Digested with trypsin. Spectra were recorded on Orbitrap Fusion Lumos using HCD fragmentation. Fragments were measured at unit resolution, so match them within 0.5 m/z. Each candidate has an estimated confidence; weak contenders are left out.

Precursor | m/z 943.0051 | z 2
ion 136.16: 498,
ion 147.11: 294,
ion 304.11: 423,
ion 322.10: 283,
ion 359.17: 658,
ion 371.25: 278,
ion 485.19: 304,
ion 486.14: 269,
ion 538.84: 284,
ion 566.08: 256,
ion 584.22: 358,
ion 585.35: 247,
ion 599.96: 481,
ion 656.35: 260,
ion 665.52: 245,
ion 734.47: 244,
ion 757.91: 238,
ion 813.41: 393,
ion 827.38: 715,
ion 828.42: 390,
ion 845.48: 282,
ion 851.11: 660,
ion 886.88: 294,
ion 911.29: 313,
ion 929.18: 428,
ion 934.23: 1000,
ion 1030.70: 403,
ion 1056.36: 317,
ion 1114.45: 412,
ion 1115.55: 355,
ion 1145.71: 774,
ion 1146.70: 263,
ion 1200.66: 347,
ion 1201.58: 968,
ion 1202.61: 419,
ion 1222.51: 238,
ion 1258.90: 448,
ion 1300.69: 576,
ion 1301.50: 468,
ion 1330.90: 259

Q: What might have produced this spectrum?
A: LAGEGQAIDGAELSKGQLK [near certain, 99%]

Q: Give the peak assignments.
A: 147.11: y1; 371.25: b4; 656.35: y13-H2O^2; 665.52: y13^2; 757.91: y15^2; 851.11: y17^2; 886.88: y18^2; 934.23: precursor-H2O^2; 1030.70: y10; 1145.71: y11; 1146.70: y11 iso1; 1258.90: y12